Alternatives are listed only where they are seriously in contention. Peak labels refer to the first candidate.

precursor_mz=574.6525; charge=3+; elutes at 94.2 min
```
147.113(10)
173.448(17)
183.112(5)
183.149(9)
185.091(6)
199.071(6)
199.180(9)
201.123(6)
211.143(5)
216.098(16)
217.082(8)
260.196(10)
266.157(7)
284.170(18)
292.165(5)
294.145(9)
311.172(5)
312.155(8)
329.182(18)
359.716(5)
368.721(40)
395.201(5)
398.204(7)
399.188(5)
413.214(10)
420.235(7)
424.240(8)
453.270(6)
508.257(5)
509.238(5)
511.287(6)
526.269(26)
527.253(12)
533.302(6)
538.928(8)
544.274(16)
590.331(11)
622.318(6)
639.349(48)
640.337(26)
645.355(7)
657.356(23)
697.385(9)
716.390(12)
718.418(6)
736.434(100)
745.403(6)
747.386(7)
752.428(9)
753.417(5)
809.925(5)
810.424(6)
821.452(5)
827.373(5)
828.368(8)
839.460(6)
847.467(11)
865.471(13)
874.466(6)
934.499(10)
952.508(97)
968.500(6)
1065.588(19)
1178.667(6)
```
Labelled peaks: 736.434 [y6] | 952.508 [y8] | 639.349 [b6-H2O] | 368.721 [y6++] | 526.269 [b5-H2O] | 640.337 [b6-NH3] | 657.356 [b6] | 1065.588 [y9] | 284.170 [y2] | 329.182 [b3] | 216.098 [int(SQ)] | 544.274 [b5] | 865.471 [y7] | 527.253 [b5-NH3] | 590.331 [int(PIIEH)] | 847.467 [y7-H2O] | 413.214 [y3] | 934.499 [y8-H2O] | 147.113 [y1] | 752.428 [b7-H2O] | 183.149 [int(PI-CO)] | 697.385 [y12++] | 217.082 [int(SE)] | 424.240 [y7-H2O++] | 312.155 [b3-NH3] | 398.204 [b4-H2O] | 645.355 [y11-NH3++] | 199.071 [int(SE-H2O)] | 968.500 [b9-H2O] | 1178.667 [y10] | 453.270 [int(EPII)] | 201.123 [int(TV)] | 839.460 [b8-H2O] | 533.302 [y9++] | 718.418 [y6-H2O] | 211.143 [int(PI)] | 359.716 [y6-H2O++] | 399.188 [b4-NH3] | 395.201 [y3-H2O] | 753.417 [b7-NH3] | 183.112 [int(TV-H2O)] | 311.172 [b3-H2O]
Leading candidate: QTVSQLISEPIIEHK (confidence 0.99)
PTMs: none | Theoretical neutral mass: 1720.9359 Da | Intensity explained: 81% | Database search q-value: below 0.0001 | Organism: [Clostridium] asparagiforme | Neutral mass: 1720.936 Da | Residues the ladder does not order: Q1-V3, S4-Q5, P10-I12

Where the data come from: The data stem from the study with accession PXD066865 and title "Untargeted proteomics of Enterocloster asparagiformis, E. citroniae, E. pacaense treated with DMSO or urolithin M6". Sample details: material: cell lysate; treatment: vehicle (DMSO); time: 4 h. Digestion: trypsin. Instrument of acquisition: Orbitrap Fusion.